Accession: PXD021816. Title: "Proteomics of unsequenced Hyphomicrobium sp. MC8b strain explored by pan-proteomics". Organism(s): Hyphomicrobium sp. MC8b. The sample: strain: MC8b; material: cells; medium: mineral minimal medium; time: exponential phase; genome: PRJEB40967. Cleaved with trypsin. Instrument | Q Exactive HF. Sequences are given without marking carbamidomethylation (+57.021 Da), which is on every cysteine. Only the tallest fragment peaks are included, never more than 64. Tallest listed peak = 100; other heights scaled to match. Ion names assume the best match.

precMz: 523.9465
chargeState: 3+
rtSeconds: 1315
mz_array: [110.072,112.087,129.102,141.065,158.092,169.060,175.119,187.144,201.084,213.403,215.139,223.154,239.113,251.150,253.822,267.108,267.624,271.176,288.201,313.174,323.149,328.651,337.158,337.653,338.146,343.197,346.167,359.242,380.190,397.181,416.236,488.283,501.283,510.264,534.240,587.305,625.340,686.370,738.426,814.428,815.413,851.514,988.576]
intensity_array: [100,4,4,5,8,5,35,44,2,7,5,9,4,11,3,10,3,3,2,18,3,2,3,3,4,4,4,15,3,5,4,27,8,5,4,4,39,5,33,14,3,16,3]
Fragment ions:
| m/z | ion |
|---|---|
| 110.072 | imm(H) |
| 625.340 | y5 |
| 175.119 | y1 |
| 738.426 | y6 |
| 488.283 | y4 |
| 313.174 | y5^2 |
| 851.514 | y7 |
| 359.242 | y3 |
| 251.150 | int(HL) |
| 267.108 | int(HE) |
| 223.154 | int(HL-CO) |
| 158.092 | a2 |
| 397.181 | int(HSAT) |
| 169.060 | b2-NH3 |
| 239.113 | int(TH) |
| 112.087 | imm(R-NH3) |
| 338.146 | int(HEA) |
| 988.576 | y8 |
| 271.176 | y2-NH3 |
| 380.190 | int(LHE) |
| 323.149 | b3 |
| 288.201 | y2 |
Match: ANHSATHLLHEALR (confidence 0.99)
Mods: none
Backbone bonds with an ion: 9 of 13
Residues the ladder does not order: A1-H3, S4-T6